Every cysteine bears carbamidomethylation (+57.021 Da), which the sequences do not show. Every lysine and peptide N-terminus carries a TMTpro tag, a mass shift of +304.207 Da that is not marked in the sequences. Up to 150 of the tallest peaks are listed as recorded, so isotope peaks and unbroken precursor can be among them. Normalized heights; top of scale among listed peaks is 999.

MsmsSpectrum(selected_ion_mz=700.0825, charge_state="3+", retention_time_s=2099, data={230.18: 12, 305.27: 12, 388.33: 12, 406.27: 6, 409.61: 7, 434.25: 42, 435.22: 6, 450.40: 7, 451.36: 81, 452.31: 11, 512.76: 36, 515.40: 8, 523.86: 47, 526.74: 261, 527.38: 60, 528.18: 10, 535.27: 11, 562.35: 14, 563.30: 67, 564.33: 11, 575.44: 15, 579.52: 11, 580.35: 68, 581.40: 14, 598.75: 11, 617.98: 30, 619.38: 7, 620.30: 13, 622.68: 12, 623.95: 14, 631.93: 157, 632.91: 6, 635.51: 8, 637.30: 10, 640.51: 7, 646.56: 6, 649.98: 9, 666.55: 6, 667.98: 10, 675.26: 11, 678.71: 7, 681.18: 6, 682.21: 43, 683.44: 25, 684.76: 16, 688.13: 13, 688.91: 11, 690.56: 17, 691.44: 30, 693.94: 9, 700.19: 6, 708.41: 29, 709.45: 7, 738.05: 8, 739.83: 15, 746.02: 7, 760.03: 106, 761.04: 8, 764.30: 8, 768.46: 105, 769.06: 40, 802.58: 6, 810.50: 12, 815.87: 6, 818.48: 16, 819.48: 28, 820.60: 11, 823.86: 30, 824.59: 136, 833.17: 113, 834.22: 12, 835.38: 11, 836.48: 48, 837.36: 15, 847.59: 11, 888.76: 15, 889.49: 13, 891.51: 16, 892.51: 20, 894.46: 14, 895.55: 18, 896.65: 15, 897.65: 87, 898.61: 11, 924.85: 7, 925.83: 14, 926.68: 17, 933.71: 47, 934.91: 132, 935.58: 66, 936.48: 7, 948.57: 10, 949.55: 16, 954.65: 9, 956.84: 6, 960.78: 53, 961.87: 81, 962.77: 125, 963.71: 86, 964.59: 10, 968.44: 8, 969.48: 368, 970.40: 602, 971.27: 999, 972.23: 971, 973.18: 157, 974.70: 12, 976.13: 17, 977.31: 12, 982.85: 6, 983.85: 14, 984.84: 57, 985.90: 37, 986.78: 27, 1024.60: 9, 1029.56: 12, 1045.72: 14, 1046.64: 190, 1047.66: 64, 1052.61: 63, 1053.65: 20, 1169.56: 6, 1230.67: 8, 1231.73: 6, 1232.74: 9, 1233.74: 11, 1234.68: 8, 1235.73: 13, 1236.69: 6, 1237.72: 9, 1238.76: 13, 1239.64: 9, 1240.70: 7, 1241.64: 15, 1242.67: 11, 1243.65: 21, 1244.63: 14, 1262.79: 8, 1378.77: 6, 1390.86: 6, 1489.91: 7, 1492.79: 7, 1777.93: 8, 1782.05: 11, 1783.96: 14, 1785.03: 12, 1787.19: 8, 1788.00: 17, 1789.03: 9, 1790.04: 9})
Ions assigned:
- b4++, 526.74
- y6, 1046.64
- b6++, 631.93
- b9++, 824.59
- y9++, 833.17
- b8++, 760.03
- y8++, 768.46
- y1, 451.36
- y2, 580.35
- y6 isotope, 1047.66
- b4, 1052.61
- y4, 836.48
- y6++, 523.86
- y8+++, 512.76
- y3-NH3, 691.44
- y3, 708.41
- y4-NH3, 819.48
- b4 isotope, 1053.65
- y4 isotope, 837.36
- y2 isotope, 581.40
- y4-NH3 isotope, 820.60
- y1 isotope, 452.31
- y3 isotope, 709.45
Rank 1: EEGKPLQQEK, 99%
Elemental formula: C74[13C]21H159N17[15N]6O28
Theoretical neutral mass: 2097.2252 Da
Intensity explained: 24%
Source protein: Neurofilament medium polypeptide (NEFM, P07197)
Protein positions: 763-772
Taxon: Homo sapiens
Measured neutral mass: 2097.226 Da
Stretches of unproven order: G3-K4, P5-L6

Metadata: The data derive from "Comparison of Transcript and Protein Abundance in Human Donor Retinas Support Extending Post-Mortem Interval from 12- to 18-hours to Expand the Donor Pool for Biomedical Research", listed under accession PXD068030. Origin (species): Homo sapiens. The study tested whether extending the post-mortem interval from 12 to 18 hours changes transcript and protein abundance in human donor retinas. Paired eyes from 7 donors were used: the right eye retina was preserved at 12 hours and the left eye at 18 hours. Proteins were measured by TMTpro 16-plex quantitative proteomics, with all samples in one multiplex split into high-pH fractions. Sample details: material: retina (macular punch inferior to fovea); mixed in multiplex: post-mortem interval 12 h and 18 h, 7 donors; fraction: high pH fraction 26% acetonitrile. Digestion: trypsin. Mass spectrometer Orbitrap Eclipse, fragmentation CID. Expect fragment mass errors of up to 0.5 m/z.